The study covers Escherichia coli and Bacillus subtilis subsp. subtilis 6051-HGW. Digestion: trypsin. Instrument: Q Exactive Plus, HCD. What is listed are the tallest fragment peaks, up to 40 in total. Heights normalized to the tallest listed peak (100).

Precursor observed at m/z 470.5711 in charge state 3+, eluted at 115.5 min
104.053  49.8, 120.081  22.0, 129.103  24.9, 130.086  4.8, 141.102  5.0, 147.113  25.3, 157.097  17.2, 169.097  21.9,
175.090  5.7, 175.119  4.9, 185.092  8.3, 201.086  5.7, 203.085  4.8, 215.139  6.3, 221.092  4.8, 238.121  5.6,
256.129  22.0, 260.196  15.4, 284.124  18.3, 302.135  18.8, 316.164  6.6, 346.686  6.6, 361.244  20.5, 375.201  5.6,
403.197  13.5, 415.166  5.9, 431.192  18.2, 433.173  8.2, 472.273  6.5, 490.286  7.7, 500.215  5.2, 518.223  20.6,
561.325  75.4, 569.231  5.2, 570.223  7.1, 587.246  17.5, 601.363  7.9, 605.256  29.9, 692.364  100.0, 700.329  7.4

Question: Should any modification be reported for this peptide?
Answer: Negative.

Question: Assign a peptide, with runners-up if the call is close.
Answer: SPAFDSIMAETLK
ID confidence: very high

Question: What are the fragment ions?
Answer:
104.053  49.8 [immonium M], 120.081  22.0 [immonium F], 129.103  24.9 [y1-H2O], 130.086  4.8 [y1-NH3], 141.102  5.0 [int. PA-CO], 147.113  25.3 [y1], 157.097  17.2 [a2], 169.097  21.9 [int. PA],
175.090  5.7 [int. MA-CO], 175.119  4.9 [?], 185.092  8.3 [b2], 201.086  5.7 [int. AE], 203.085  4.8 [int. MA], 215.139  6.3 [int. TL], 221.092  4.8 [?], 238.121  5.6 [b3-H2O],
256.129  22.0 [b3], 260.196  15.4 [y2], 284.124  18.3 [int. AET-H2O], 302.135  18.8 [int. AET], 316.164  6.6 [int. PAF], 346.686  6.6 [y6²⁺], 361.244  20.5 [y3], 375.201  5.6 [a4],
403.197  13.5 [b4], 415.166  5.9 [?], 431.192  18.2 [int. PAFD], 433.173  8.2 [int. MAET], 472.273  6.5 [y4-H2O], 490.286  7.7 [y4], 500.215  5.2 [b5-H2O], 518.223  20.6 [b5],
561.325  75.4 [y5], 569.231  5.2 [?], 570.223  7.1 [?], 587.246  17.5 [b6-H2O], 601.363  7.9 [?], 605.256  29.9 [b6], 692.364  100.0 [y6], 700.329  7.4 [b7-H2O]

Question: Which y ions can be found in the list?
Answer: y1, y2, y3, y4, y5 and y6.